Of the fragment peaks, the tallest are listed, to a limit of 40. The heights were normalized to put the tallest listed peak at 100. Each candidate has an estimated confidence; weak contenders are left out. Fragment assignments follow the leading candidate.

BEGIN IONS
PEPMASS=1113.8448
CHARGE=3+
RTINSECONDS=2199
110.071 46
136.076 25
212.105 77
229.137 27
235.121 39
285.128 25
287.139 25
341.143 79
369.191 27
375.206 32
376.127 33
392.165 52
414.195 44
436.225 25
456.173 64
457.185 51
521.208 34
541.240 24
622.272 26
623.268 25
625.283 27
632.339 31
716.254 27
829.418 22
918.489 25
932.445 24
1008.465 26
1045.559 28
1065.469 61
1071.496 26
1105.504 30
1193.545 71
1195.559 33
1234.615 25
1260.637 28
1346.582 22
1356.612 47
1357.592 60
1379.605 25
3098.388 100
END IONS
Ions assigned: 392.17 y3; 521.21 y4; 622.27 y5; 1008.47 y8; 1065.47 y9; 1193.55 y11; 1356.61 y12; 1379.61 y24++; 3098.39 y27; 436.23 b5-NH3; 375.21 FVQ internal; 456.17 PNED internal; 716.25 PNEDME internal; 110.07 imm(H); 136.08 imm(Y)
Top candidate: AGLPNEDMEFVQFHPTGIYGAGC[+57.0215]LITEGC[+57.0215]R
P(correct): 90%
Mods: carbamidomethylation on C23 and carbamidomethylation on C29
Backbone bonds with an ion: 9 of 29
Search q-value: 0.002

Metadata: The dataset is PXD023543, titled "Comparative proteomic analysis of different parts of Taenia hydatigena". Sample source (organism): Taenia hydatigena. Digested with trypsin. Instrument: TripleTOF 5600.